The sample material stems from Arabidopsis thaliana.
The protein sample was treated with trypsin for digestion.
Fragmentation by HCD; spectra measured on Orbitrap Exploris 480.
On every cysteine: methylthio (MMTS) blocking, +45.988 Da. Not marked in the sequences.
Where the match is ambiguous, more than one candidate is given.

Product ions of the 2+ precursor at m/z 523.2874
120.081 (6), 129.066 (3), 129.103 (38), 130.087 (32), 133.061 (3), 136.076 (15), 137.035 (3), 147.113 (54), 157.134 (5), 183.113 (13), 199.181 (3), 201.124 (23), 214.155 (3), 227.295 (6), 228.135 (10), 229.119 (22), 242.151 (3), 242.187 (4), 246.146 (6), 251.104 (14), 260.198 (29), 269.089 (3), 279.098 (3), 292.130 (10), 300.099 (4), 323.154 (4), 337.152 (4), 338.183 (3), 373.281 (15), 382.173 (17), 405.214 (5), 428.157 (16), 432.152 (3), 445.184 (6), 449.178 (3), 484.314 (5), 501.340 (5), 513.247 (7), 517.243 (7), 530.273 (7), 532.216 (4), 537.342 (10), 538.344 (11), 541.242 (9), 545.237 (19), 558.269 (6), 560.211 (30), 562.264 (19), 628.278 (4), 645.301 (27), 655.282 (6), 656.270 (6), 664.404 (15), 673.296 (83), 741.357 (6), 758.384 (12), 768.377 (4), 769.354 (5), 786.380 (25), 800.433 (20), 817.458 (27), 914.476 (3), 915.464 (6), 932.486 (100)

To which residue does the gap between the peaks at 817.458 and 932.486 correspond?
Subtraction gives 115.028, which matches the residue mass of aspartate (D) (115.027).

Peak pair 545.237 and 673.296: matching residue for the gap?
With a residue mass of 128.059, glutamine (Q) matches the gap of 128.059.

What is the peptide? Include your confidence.
LDH[+15.9949]YQILK (confidence 0.90)

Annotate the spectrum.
{"y(1)-H2O": 129.10, "y(1)-NH3": 130.09, "Imm-Y": 136.08, "y(1)": 147.11, "a(2)": 201.12, "internal QI-CO": 214.16, "b(2)": 229.12, "internal QI": 242.15, "y(2)-H2O": 242.19, "y(2)": 260.20, "internal DH[+15.9949]": 269.09, "internal YQ": 292.13, "b(5)(2+)": 337.15, "y(3)": 373.28, "b(3)": 382.17, "internal YQI": 405.21, "internal DH[+15.9949]Y": 432.15, "internal H[+15.9949]YQ": 445.18, "y(4)-NH3": 484.31, "y(4)": 501.34, "a(4)": 517.24, "b(4)": 545.24, "internal H[+15.9949]YQI": 558.27, "internal DH[+15.9949]YQ": 560.21, "a(5)": 645.30, "b(5)-H2O": 655.28, "b(5)-NH3": 656.27, "y(5)": 664.40, "b(5)": 673.30, "a(6)": 758.38, "b(6)-NH3": 769.35, "b(6)": 786.38, "y(6)-NH3": 800.43, "y(6)": 817.46, "y(7)-H2O": 914.48, "y(7)-NH3": 915.46, "y(7)": 932.49}

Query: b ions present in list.
b2, b3, b4, b5 and b6.

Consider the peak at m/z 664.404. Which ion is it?
That peak, m/z 664.404, is y(5): the last 5 residues (YQILK), charge 1+.

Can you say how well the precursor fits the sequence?
Calc. m/z 523.2875, error -0.1 ppm.

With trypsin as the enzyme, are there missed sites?
No missed cleavages.